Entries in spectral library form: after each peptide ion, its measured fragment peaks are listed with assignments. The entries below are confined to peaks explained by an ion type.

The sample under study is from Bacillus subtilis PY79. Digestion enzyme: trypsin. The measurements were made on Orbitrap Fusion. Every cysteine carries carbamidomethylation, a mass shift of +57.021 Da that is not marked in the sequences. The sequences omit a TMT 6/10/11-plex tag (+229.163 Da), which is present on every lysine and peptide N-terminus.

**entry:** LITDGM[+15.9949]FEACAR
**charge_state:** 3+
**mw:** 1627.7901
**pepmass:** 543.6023
m/z,height,Annotation
102.055,8,imm. E
120.081,57,imm. F
175.119,20,y1+
230.171,81,whole tag
232.076,6,int AC
246.157,7,y2+
315.261,8,a1+
343.255,32,b1+
389.161,7,y3-NH3+
406.188,13,y3+
456.340,35,b2+
477.225,69,y4+
539.377,25,b3-H2O+
557.388,14,b3+
588.258,18,y5-H2O+
606.268,53,y5+
654.404,10,b4-H2O+
672.415,45,b4+
711.428,8,b5-H2O+
729.437,100,b5+
753.337,63,y6+
812.473,12,b6-CH4SO+
858.460,6,b6-H2O+
876.473,21,b6+
Posterior probability: 99%